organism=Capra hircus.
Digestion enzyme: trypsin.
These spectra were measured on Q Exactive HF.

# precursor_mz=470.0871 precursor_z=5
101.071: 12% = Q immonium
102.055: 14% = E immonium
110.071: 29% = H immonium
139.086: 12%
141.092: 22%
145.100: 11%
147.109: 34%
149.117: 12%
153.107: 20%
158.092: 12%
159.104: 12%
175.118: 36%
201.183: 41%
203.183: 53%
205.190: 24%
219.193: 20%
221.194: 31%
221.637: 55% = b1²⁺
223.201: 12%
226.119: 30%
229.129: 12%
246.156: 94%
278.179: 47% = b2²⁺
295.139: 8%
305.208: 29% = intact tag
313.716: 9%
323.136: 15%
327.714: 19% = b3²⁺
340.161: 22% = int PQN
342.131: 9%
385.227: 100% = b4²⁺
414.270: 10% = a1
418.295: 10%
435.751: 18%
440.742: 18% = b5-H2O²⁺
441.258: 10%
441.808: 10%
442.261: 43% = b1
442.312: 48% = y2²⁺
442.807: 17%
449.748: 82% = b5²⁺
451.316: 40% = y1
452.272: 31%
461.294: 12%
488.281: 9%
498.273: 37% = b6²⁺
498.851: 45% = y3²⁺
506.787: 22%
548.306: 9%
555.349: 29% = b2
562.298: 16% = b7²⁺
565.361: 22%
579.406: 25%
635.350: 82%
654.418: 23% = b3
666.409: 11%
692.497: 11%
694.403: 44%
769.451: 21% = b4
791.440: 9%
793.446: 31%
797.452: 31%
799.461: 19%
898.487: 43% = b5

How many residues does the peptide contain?
It has 12 residues.

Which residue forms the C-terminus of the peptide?
The residue is lysine (K).

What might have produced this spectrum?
{"[+304.2054]-HLVDEPQNLIK[+304.2054]K[+304.2054]": "99%"}